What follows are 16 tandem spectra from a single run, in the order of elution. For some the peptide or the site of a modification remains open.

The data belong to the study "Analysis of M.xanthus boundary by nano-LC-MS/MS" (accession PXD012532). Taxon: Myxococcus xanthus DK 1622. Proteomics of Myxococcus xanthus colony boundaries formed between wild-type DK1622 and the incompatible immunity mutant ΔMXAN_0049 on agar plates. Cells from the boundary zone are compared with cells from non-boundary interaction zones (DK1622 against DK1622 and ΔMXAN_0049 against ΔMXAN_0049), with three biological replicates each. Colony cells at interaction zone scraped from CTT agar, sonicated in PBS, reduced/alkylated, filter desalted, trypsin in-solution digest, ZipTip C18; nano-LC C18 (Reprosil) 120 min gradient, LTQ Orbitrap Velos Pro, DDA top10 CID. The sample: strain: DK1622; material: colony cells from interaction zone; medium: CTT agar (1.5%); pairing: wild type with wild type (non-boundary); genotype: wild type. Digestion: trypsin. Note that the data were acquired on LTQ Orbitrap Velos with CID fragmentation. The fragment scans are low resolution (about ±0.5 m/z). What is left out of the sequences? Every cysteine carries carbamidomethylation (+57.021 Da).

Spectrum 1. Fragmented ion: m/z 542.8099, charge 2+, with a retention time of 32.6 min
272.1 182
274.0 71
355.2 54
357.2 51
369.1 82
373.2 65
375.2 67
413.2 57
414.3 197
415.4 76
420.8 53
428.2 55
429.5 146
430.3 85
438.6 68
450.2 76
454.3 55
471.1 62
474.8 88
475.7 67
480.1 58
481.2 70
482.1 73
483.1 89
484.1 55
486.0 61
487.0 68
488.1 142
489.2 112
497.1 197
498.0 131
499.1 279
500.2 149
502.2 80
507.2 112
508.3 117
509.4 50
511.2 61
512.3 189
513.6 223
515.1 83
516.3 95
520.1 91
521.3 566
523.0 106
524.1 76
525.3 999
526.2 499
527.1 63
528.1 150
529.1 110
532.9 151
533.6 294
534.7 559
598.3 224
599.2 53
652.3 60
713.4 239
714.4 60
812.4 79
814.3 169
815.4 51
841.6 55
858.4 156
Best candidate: no reliable match
Neutral mass: 1083.605 Da

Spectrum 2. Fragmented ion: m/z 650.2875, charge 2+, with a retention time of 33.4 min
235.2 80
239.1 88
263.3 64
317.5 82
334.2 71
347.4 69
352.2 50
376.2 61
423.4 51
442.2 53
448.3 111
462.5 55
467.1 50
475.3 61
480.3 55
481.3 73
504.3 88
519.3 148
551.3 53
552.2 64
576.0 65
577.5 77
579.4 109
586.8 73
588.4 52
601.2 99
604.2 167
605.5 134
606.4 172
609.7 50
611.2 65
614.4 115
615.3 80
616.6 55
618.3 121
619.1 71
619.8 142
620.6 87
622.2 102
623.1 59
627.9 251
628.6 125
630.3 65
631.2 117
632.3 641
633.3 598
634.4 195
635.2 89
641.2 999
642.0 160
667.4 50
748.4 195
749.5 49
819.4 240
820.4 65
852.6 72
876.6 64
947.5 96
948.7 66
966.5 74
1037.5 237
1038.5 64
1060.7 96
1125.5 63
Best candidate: VYAM[+15.9949]ADGQTGDR - 99%
Intensity explained: 43%; Bonds covered: 7 of 11; Organism: Myxococcus xanthus; Neutral mass: 1298.560 Da
Annotated peaks:
a2	235.2
y6^2	317.5
b3	334.2
y4	448.3
b4	481.3
y10^2	519.3
b5	552.2
y6	633.3
y6 13C	634.4
precursor-H2O^2	641.2
b6	667.4
y7	748.4
y7 13C	749.5
y8	819.4
y8 13C	820.4
y9	966.5
y10	1037.5
y10 13C	1038.5
b11	1125.5

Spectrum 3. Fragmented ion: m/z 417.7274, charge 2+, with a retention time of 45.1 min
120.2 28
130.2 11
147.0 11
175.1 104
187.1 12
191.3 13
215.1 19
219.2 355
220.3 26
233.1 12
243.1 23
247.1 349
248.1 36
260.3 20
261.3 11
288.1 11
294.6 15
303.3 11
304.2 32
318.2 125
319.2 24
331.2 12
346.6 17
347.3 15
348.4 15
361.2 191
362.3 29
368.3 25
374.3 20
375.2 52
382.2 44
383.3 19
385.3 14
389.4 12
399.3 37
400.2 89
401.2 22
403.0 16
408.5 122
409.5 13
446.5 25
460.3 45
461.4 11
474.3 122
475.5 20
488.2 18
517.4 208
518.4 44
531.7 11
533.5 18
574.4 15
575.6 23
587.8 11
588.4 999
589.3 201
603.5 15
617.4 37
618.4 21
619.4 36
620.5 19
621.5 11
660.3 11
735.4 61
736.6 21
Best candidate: MKTLGER - 50%
Neutral mass: 833.440 Da
Annotated peaks:
y1	175.1
b2-NH3	243.1
b2	260.3
y2	304.2
y3 or b3	361.2
precursor-H2O^2	408.5
y4 or b4	474.3

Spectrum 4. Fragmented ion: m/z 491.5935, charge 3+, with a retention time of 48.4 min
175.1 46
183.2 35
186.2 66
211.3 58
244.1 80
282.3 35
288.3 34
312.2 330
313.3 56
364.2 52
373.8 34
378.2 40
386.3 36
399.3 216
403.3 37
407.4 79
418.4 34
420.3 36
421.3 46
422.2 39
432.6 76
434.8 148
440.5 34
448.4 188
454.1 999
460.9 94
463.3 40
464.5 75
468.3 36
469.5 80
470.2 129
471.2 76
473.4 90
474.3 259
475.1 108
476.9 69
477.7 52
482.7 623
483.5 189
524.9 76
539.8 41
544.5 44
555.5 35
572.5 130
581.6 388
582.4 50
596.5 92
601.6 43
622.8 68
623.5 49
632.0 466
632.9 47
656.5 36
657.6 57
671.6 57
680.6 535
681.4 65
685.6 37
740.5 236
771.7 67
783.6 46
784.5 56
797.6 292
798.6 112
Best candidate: no peptide assigned
Neutral mass: 1471.759 Da

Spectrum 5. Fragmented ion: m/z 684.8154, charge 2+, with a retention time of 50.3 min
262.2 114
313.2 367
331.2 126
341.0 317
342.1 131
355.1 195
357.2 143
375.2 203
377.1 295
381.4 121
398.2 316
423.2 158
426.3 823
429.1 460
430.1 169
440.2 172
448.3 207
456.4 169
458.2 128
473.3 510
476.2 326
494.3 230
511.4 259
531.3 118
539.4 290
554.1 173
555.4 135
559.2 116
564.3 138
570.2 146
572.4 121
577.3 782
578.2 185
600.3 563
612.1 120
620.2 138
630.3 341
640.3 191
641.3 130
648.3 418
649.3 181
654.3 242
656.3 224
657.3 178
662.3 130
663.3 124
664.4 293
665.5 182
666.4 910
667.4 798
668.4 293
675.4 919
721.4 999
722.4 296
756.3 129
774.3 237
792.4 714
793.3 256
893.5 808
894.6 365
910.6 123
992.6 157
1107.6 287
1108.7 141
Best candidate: no peptide assigned
Neutral mass: 1367.616 Da

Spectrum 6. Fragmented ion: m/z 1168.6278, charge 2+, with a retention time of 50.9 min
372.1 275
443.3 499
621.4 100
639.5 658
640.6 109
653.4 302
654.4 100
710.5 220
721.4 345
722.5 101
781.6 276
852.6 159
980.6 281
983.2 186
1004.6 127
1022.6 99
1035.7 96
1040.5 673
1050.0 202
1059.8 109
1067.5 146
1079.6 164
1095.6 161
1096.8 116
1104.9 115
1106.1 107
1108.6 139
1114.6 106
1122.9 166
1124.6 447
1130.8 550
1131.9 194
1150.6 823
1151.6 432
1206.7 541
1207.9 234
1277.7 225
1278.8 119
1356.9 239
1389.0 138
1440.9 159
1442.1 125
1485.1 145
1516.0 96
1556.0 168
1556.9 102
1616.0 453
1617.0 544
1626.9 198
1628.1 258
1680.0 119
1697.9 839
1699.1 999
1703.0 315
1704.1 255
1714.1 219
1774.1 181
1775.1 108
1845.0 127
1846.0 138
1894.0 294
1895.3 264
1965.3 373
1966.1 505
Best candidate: KEPHAASPIQAPEGAAAAPVAPAGK - 99%
Intensity explained: 68%; Bonds covered: 15 of 24; Organism: Myxococcus xanthus; Neutral mass: 2335.241 Da
Annotated peaks:
y5	443.3
y7-H2O	621.4
y7	639.5
y7 13C	640.6
y8	710.5
b7	721.4
b7 13C	722.5
y9	781.6
y10	852.6
y12	980.6
y23^2	1040.5
b10	1059.8
b24^2 or y24-H2O^2	1095.6
y24^2	1104.9
b11	1130.8
b11 13C	1131.9
y14	1206.7
y14 13C	1207.9
y15	1277.7
y15 13C	1278.8
b13	1356.9
b16	1556.0
b16 13C	1556.9
y18	1616.0
y18 13C	1617.0
b17	1626.9
b18-H2O	1680.0
b18	1697.9
b18 13C	1699.1
y19	1703.0
y19 13C	1704.1
y20	1774.1
y20 13C	1775.1
y21	1845.0
y21 13C	1846.0
b20	1894.0
b21	1965.3
b21 13C	1966.1

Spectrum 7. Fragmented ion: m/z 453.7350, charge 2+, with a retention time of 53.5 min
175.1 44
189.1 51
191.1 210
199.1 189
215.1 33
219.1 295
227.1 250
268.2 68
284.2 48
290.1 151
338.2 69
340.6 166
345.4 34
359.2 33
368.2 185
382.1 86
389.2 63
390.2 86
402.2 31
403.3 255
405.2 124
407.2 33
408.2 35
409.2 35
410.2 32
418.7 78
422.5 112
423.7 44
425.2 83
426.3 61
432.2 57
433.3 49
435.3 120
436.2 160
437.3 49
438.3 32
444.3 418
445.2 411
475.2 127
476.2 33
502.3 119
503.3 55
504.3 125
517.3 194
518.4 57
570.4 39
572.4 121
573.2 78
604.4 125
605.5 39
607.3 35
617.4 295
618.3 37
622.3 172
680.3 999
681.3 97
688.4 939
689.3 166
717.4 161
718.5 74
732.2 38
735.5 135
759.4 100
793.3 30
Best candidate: M[+15.9949]AAVELTR - 55%
Neutral mass: 905.455 Da
Annotated peaks:
y1	175.1
a2	191.1
b2	219.1
b3	290.1
precursor-H2O^2	444.3
y5	617.4
y5 13C	618.3
y6	688.4
y6 13C	689.3
b7	732.2
y7	759.4

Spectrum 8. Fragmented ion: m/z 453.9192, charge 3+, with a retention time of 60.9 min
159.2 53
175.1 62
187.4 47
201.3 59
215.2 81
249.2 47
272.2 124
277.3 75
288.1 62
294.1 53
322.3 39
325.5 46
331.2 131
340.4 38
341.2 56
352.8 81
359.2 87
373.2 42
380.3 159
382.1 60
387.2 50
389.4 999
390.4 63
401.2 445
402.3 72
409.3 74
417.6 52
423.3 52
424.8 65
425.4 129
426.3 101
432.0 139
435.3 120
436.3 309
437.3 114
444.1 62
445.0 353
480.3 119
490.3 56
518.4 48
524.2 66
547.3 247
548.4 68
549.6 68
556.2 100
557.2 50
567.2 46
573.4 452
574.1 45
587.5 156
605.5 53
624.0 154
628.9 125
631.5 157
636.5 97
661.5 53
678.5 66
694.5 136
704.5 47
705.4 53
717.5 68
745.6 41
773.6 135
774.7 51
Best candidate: ITVKPAYWPER - 80%
Neutral mass: 1358.736 Da
Annotated peaks:
immonium W	159.2
y1	175.1
b2	215.2
y3	401.2
y3 13C	402.3
b4-NH3	425.4
b8^2	480.3
y9^2	573.4
y4	587.5
y10^2	624.0
b7	773.6
b7 13C	774.7

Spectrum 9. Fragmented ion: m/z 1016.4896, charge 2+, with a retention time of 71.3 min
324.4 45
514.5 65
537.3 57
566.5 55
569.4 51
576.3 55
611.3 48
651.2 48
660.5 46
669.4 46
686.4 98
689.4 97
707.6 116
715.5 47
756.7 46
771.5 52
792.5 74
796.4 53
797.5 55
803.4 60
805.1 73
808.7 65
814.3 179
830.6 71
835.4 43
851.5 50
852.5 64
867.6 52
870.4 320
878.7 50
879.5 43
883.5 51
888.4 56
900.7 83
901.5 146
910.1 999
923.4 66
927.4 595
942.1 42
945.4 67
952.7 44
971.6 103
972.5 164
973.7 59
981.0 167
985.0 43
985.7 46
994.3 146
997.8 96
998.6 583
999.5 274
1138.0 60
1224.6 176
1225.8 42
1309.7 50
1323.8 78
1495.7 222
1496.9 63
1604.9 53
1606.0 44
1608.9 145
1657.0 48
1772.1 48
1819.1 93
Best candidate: NVPIIGDVSESESESIDNK - 95%
Intensity explained: 33%; Bonds covered: 9 of 18; Organism: Myxococcus xanthus; Neutral mass: 2030.965 Da
Annotated peaks:
b5	537.3
a6	566.5
y10^2	569.4
y7	792.5
y15^2	805.1
b8	808.7
a9	867.6
b9-NH3	878.7
y17^2	910.1
y11	1224.6
b13-H2O	1309.7
y12	1323.8
y14	1495.7
y15	1608.9
b16	1657.0
b17	1772.1
y17	1819.1

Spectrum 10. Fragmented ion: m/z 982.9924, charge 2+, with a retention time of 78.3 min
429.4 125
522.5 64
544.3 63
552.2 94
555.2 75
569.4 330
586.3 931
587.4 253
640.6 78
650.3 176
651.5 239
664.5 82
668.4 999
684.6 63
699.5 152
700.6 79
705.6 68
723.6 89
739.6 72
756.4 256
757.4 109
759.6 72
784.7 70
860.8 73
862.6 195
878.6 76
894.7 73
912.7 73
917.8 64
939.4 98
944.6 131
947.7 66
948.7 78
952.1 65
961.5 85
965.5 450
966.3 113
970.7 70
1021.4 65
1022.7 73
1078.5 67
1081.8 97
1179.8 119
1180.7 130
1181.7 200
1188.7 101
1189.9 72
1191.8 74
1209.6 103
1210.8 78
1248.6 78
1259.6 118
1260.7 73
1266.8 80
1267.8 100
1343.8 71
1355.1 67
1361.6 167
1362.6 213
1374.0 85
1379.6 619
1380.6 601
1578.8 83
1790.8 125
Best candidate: TVQTYLAEDGMGLPTNVR - 90%
Intensity explained: 49%; Bonds covered: 8 of 17; Organism: Myxococcus xanthus; Neutral mass: 1963.970 Da
Annotated peaks:
y5-NH3	569.4
y5	586.3
y5 13C	587.4
y6	699.5
y6 13C	700.6
y7	756.4
y7 13C	757.4
a8	878.6
y9	944.6
b9	1021.4
b10	1078.5
y11	1188.7
b11-H2O	1191.8
b11	1209.6
b11 13C	1210.8
b12-H2O	1248.6
y12	1259.6
y12 13C	1260.7
b12	1266.8
b13-H2O	1361.6
b13-NH3	1362.6
b13	1379.6
b13 13C	1380.6
b17	1790.8

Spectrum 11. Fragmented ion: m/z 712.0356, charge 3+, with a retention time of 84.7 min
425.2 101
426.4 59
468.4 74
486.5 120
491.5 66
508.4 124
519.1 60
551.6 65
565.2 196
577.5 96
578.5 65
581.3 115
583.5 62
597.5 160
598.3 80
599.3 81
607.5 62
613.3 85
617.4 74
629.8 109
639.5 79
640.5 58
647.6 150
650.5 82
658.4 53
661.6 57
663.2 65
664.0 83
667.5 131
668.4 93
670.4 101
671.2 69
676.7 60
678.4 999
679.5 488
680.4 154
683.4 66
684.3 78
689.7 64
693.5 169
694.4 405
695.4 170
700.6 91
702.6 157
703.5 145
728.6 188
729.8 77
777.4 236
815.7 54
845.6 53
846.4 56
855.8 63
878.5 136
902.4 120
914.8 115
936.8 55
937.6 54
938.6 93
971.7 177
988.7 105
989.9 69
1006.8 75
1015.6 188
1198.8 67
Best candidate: FERDDPAAILQTVPGVYSR - 99%
Intensity explained: 30%; Bonds covered: 7 of 18; Organism: Myxococcus xanthus; Neutral mass: 2133.085 Da
Annotated peaks:
y3	425.2
b9^2	508.4
y5	581.3
b12-H2O^2	670.4
y6	678.4
y7	777.4
b16-H2O^2	846.4
y8	878.5
b8	902.4
b18-H2O^2	971.7
b9	1015.6

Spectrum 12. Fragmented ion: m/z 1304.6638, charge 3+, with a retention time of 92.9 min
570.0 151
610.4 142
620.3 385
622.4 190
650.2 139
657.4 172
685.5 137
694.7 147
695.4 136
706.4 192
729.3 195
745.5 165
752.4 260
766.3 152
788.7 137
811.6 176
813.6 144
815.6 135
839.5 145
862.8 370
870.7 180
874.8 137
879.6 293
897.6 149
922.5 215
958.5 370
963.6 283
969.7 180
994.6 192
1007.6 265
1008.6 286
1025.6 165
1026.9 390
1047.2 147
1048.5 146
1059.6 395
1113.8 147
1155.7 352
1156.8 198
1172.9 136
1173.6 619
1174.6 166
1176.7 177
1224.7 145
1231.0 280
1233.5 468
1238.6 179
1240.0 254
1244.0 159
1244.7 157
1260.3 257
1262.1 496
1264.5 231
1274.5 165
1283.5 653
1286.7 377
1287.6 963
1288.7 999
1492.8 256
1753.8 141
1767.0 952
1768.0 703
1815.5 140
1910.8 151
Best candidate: unknown
Neutral mass: 3910.970 Da

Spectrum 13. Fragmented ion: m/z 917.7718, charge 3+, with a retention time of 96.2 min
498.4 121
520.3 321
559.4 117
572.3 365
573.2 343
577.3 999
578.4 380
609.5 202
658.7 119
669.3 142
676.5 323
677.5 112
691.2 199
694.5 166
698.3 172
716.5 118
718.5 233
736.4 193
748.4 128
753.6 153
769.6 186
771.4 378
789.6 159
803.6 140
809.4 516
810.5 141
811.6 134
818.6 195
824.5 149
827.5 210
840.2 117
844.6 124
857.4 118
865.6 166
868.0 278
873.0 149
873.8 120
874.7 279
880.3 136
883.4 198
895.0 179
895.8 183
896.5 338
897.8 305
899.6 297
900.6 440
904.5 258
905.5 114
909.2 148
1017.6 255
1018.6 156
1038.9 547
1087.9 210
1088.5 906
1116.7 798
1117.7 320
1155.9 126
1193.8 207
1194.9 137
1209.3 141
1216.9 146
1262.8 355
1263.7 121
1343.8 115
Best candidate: YTSTGALDPTWGTGGAVVLDLVGDDDR - 90%
Intensity explained: 46%; Bonds covered: 12 of 26; Organism: Myxococcus xanthus; Neutral mass: 2750.294 Da
Annotated peaks:
y4	520.3
y5	577.3
y5 13C	578.4
y6 or b13^2	676.5
b7	694.5
y7	789.6
b8	809.4
b8 13C	810.5
b17^2	818.6
b18^2	868.0
y17^2	873.0
y8	904.5
y8 13C	905.5
y9	1017.6
y9 13C	1018.6
b21^2	1038.9
b22^2	1088.5
y10 or b23^2	1116.7
b11	1193.8
b11 13C	1194.9
y13	1343.8

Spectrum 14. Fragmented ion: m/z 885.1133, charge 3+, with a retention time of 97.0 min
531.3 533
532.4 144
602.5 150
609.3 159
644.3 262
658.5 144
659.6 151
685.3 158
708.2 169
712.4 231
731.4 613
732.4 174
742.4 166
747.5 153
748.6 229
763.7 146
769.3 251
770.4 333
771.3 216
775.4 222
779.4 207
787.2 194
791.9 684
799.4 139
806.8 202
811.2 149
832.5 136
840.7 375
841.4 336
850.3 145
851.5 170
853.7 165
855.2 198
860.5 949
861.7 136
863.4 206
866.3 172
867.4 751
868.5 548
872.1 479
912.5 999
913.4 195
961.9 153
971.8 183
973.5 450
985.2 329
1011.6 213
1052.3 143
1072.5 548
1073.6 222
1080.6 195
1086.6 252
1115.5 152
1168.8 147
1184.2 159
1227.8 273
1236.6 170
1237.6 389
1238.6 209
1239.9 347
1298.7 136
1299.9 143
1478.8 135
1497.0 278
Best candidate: VTPMNAANLCPEPTALIESLNELR - 99%
Intensity explained: 42%; Bonds covered: 12 of 23; Organism: Myxococcus xanthus; Neutral mass: 2652.318 Da
Annotated peaks:
y4	531.3
y4 13C	532.4
y5	644.3
b7	685.3
y6	731.4
y6 13C	732.4
b15-H2O^2	775.4
b8	799.4
b16^2	840.7
y7	860.5
y7 13C	861.7
b9	912.5
b9 13C	913.4
b18^2	961.9
y8	973.5
y17^2	985.2
b10	1072.5
b10 13C	1073.6
y9	1086.6
b23^2	1239.9
b12	1298.7

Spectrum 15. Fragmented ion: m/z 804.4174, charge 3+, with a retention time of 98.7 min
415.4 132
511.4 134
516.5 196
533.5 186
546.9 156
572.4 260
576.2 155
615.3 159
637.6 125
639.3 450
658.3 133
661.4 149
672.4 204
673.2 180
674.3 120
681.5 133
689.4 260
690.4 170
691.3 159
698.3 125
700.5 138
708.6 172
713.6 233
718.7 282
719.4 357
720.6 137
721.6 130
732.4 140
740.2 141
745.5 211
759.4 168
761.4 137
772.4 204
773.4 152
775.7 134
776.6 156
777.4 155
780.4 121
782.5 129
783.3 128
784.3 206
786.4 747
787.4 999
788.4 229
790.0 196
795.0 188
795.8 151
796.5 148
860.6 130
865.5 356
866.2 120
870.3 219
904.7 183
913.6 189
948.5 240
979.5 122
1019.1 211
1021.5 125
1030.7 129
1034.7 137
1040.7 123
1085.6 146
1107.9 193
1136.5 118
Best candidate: not identified
Neutral mass: 2410.230 Da

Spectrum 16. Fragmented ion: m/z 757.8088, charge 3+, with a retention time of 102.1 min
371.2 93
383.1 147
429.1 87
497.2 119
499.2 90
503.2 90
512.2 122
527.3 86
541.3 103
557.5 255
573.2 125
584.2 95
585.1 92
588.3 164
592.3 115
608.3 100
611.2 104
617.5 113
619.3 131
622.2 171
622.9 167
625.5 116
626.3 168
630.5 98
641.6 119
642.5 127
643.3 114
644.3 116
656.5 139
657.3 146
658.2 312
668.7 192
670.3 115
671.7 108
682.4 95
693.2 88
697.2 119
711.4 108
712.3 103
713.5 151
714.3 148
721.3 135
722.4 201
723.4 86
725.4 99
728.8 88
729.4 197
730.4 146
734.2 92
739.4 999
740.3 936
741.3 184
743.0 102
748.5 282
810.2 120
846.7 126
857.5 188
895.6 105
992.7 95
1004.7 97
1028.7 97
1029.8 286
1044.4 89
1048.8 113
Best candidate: unassigned
Neutral mass: 2270.405 Da